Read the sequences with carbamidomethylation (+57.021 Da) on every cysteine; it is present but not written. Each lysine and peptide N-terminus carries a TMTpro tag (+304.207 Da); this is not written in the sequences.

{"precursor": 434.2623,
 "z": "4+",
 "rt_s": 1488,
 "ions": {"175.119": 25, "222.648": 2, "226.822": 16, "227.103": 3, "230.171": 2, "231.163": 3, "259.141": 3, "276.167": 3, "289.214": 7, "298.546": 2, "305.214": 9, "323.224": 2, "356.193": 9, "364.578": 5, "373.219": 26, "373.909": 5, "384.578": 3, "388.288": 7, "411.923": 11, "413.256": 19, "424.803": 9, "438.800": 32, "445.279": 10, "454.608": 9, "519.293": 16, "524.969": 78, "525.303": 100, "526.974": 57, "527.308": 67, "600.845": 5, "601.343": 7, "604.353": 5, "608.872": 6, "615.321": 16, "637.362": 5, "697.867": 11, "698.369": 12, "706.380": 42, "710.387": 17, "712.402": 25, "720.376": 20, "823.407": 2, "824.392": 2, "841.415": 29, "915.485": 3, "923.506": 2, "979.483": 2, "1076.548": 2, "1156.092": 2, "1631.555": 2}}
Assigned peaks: 175.119: y(1) +R, 276.167: y(2) +T, 373.219: y(3) +P, 615.321: y(5) +NQ, 841.415: y(7) +PE, 637.362: y(8)^2 +K, 231.163: b(1)^2 +R, 298.546: b(2)^3 +K, 373.909: b(4)^3 +PE, 411.923: b(5)^3 +N, 454.608: b(6)^3 +Q, 259.141: y(2)-NH3, 356.193: y(3)-NH3, 823.407: y(7)-H2O, 824.392: y(7)-NH3, 438.800: b(2)-NH3^2, 608.872: b(5)-NH3^2, 305.214: tag ion
Call: RKPENQPTR
Confidence: very strong
Calculated monoisotopic mass: 1733.0193 Da
Precursor error: +0.4 ppm
Bond coverage: 7 of 8
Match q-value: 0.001

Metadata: Proteins were digested with trypsin. Instrument of acquisition: Orbitrap Fusion Lumos.